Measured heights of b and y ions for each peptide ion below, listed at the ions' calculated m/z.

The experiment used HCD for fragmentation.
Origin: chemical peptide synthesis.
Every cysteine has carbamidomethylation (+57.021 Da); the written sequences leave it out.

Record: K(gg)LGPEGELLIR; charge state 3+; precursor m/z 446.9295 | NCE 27
BEGIN PEAKS
[175.119,230] = y(1)
[255.655,40] = b(4)^2
[257.689,100] = y(4)^2
[288.203,490] = y(2)
[320.177,50] = b(5)^2
[322.211,20] = y(5)^2
[348.687,40] = b(6)^2
[356.229,160] = b(2)
[401.287,999] = y(3)
[413.251,310] = b(3)
[463.769,70] = y(8)^2
[469.751,40] = b(8)^2
[492.280,60] = y(9)^2
[510.303,60] = b(4)
[514.371,919] = y(4)
[639.346,260] = b(5)
[643.414,170] = y(5)
[696.367,280] = b(6)
[700.435,440] = y(6)
[825.410,490] = b(7)
[829.478,90] = y(7)
[938.494,140] = b(8)
END PEAKS

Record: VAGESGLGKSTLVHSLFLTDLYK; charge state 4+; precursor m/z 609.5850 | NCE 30
BEGIN PEAKS
[147.113,170] = y(1)
[171.113,380] = b(2)
[228.134,40] = b(3)
[310.176,120] = y(2)
[423.260,110] = y(3)
[444.209,30] = b(5)
[517.292,20] = y(13)^3
[538.287,50] = y(4)
[608.008,20] = y(16)^3
[614.314,30] = b(7)
[618.835,300] = y(10)^2
[639.335,90] = y(5)
[664.710,40] = y(18)^3
[668.369,50] = y(11)^2
[668.865,40] = b(14)^2
[693.721,140] = y(19)^3
[724.911,20] = y(12)^2
[736.735,60] = y(20)^3
[752.419,130] = y(6)
[755.742,909] = y(21)^3
[775.435,30] = y(13)^2
[779.421,999] = y(22)^3
[799.431,40] = b(9)
[818.951,70] = y(14)^2
[842.457,20] = b(17)^2
[882.998,30] = y(15)^2
[899.487,210] = y(7)
[911.509,160] = y(16)^2
[968.051,20] = y(17)^2
[996.562,50] = y(18)^2
[1007.036,20] = b(20)^2
[1012.571,130] = y(8)
[1040.078,60] = y(19)^2
[1099.603,300] = y(9)
[1100.595,220] = b(12)
[1236.662,80] = y(10)
END PEAKS

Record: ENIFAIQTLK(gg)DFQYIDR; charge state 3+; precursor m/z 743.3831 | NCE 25
BEGIN PEAKS
[175.119,50] = y(1)
[244.093,440] = b(2)
[290.146,120] = y(2)
[357.177,190] = b(3)
[403.230,80] = y(3)
[421.214,20] = y(6)^2
[504.245,30] = b(4)
[566.293,240] = y(4)
[575.282,60] = b(5)
[599.796,220] = y(8)^2
[656.338,100] = y(9)^2
[688.366,40] = b(6)
[694.352,170] = y(5)
[706.862,220] = y(10)^2
[770.891,350] = y(11)^2
[827.433,529] = y(12)^2
[841.420,130] = y(6)
[862.952,659] = y(13)^2
[917.473,20] = b(8)
[936.486,999] = y(14)^2
[956.447,300] = y(7)
[993.028,250] = y(15)^2
[1030.557,20] = b(9)
[1050.050,20] = y(16)^2
[1198.585,150] = y(8)
[1311.669,70] = y(9)
[1412.717,80] = y(10)
[1540.775,20] = y(11)
END PEAKS

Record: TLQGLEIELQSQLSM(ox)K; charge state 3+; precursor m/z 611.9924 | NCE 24
BEGIN PEAKS
[147.113,285] = y(1)
[215.139,428] = b(2)
[381.180,428] = y(3)
[475.752,143] = y(8)^2
[494.264,285] = y(4)
[513.303,143] = b(5)
[622.323,285] = y(5)
[642.346,285] = b(6)
[709.355,999] = y(6)
[755.430,285] = b(7)
[810.419,428] = y(14)^2
[837.413,571] = y(7)
[884.472,714] = b(8)
[950.498,285] = y(8)
END PEAKS

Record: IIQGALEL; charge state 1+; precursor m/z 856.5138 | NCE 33
BEGIN PEAKS
[227.175,370] = b(2)
[261.145,140] = y(2)
[355.234,829] = b(3)
[374.229,90] = y(3)
[412.255,390] = b(4)
[445.266,20] = y(4)
[483.293,999] = b(5)
[502.287,40] = y(5)
[596.377,190] = b(6)
[630.346,140] = y(6)
[725.419,170] = b(7)
[743.430,140] = y(7)
END PEAKS

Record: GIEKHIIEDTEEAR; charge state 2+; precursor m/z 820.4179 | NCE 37
BEGIN PEAKS
[171.113,110] = b(2)
[175.119,150] = y(1)
[246.156,290] = y(2)
[300.155,60] = b(3)
[375.199,90] = y(3)
[565.309,60] = b(5)
[605.289,470] = y(5)
[606.796,180] = y(10)^2
[670.844,40] = y(11)^2
[678.393,110] = b(6)
[720.316,170] = y(6)
[735.365,20] = y(12)^2
[791.477,30] = b(7)
[849.358,270] = y(7)
[962.443,999] = y(8)
[1075.527,809] = y(9)
[1212.585,519] = y(10)
[1340.680,30] = y(11)
END PEAKS

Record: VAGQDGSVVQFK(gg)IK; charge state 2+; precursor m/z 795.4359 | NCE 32
BEGIN PEAKS
[147.113,230] = y(1)
[171.113,490] = b(2)
[228.134,260] = b(3)
[260.197,200] = y(2)
[502.335,470] = y(3)
[649.403,559] = y(4)
[714.342,180] = b(8)
[777.462,709] = y(5)
[876.530,999] = y(6)
[975.599,430] = y(7)
[1062.631,230] = y(8)
[1119.652,609] = y(9)
[1234.679,739] = y(10)
[1362.738,100] = y(11)
[1419.759,140] = y(12)
END PEAKS

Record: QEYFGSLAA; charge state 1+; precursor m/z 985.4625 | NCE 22
BEGIN PEAKS
[258.108,110] = b(2)
[421.172,160] = b(3)
[565.298,290] = y(6)
[568.240,280] = b(4)
[712.294,250] = b(6)
[728.361,300] = y(7)
[825.378,619] = b(7)
[896.415,999] = b(8)
END PEAKS

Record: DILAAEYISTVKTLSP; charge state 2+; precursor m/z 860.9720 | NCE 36
BEGIN PEAKS
[116.071,989] = y(1)
[203.103,759] = y(2)
[229.118,999] = b(2)
[342.202,779] = b(3)
[413.239,450] = b(4)
[484.277,250] = b(5)
[545.329,170] = y(5)
[613.319,270] = b(6)
[644.398,20] = y(6)
[745.445,20] = y(7)
[776.383,250] = b(7)
[832.477,50] = y(8)
[889.467,130] = b(8)
[945.562,20] = y(9)
[1405.757,20] = b(13)
END PEAKS

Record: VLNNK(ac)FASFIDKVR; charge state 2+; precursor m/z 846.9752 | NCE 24
BEGIN PEAKS
[175.119,130] = y(1)
[213.160,50] = b(2)
[274.187,90] = y(2)
[327.203,30] = b(3)
[402.282,180] = y(3)
[441.246,30] = b(4)
[517.309,90] = y(4)
[611.351,180] = b(5)
[630.393,90] = y(5)
[683.878,220] = y(11)^2
[740.899,999] = y(12)^2
[758.420,100] = b(6)
[777.462,100] = y(6)
[797.441,260] = y(13)^2
[829.457,150] = b(7)
[864.494,330] = y(7)
[935.531,380] = y(8)
[1082.599,599] = y(9)
[1252.705,140] = y(10)
[1366.748,50] = y(11)
[1480.791,100] = y(12)
[1518.832,90] = b(13)
END PEAKS

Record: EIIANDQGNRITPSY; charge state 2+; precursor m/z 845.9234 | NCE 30
BEGIN PEAKS
[182.081,40] = y(1)
[243.134,490] = b(2)
[269.113,170] = y(2)
[356.218,160] = b(3)
[366.166,999] = y(3)
[427.255,40] = b(4)
[467.214,170] = y(4)
[541.298,10] = b(5)
[556.278,10] = b(10)^2
[663.344,20] = b(12)^2
[736.399,40] = y(6)
[784.384,20] = b(7)
[850.442,30] = y(7)
[907.463,170] = y(8)
[1035.522,140] = y(9)
[1111.549,70] = b(10)
[1150.549,150] = y(10)
[1224.633,90] = b(11)
[1264.592,280] = y(11)
[1325.681,430] = b(12)
[1335.629,350] = y(12)
[1448.713,80] = y(13)
END PEAKS

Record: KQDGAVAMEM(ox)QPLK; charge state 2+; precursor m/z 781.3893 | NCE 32
BEGIN PEAKS
[147.113,420] = y(1)
[257.161,180] = b(2)
[357.250,999] = y(3)
[372.188,170] = b(3)
[500.246,170] = b(5)
[599.315,410] = b(6)
[632.344,140] = y(5)
[670.352,230] = b(7)
[761.386,200] = y(6)
[801.392,150] = b(8)
[892.427,180] = y(7)
[930.435,180] = b(9)
[963.464,839] = y(8)
[1062.532,509] = y(9)
[1190.591,180] = y(11)
[1205.529,200] = b(11)
[1305.618,420] = y(12)
[1433.676,140] = y(13)
END PEAKS